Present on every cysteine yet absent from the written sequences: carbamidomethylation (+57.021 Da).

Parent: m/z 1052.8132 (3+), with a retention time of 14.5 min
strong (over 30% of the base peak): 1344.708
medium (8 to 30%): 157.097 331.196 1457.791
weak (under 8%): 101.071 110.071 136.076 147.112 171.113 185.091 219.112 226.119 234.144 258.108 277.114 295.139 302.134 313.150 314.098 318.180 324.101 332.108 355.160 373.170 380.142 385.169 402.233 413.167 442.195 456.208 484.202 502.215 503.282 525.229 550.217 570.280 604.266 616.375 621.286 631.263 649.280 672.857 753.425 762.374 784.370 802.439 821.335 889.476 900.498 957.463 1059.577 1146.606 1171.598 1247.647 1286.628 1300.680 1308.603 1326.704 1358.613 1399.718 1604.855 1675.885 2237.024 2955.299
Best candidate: SPQETYDVYCYVDHLDGDVFHITAPSK
Confidence: almost certain, 99%
Mods: only the fixed ones | Molecular formula: C141H202N34O47S | Calculated mass: 3155.4182 Da | Matched intensity: 33%
What each peak is: {"101.071": "imm Q", "110.071": "imm H", "136.076": "imm Y", "147.112": "y1", "157.097": "a2", "185.091": "b2", "234.144": "y2", "295.139": "b3-H2O", "313.150": "b3", "331.196": "y3", "355.160": "int(PQE)", "380.142": "int(TYD)", "402.233": "y4", "442.195": "b4", "456.208": "int(PQET)", "503.282": "y5", "525.229": "b5-H2O", "753.425": "y7", "821.335": "b7", "900.498": "y8", "957.463": "y17^2+", "1171.598": "y11", "1286.628": "y12", "1399.718": "y13", "2237.024": "y19", "2955.299": "y25-NH3"}
Looks chimeric with: ESDVAFIPTSGLSGENLITR (2+, m/z 1053.54): b3 332.108, b5 502.215, y5 616.375, b6 649.280, y7 802.439, y8 889.476, y10 1059.577, y11 1146.606, y12 1247.647, y13 1344.708, y14 1457.791, y15 1604.855

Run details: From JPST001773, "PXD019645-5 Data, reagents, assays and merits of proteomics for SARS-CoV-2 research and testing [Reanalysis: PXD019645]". The digestion used trypsin. Which instrument? Orbitrap Fusion Lumos.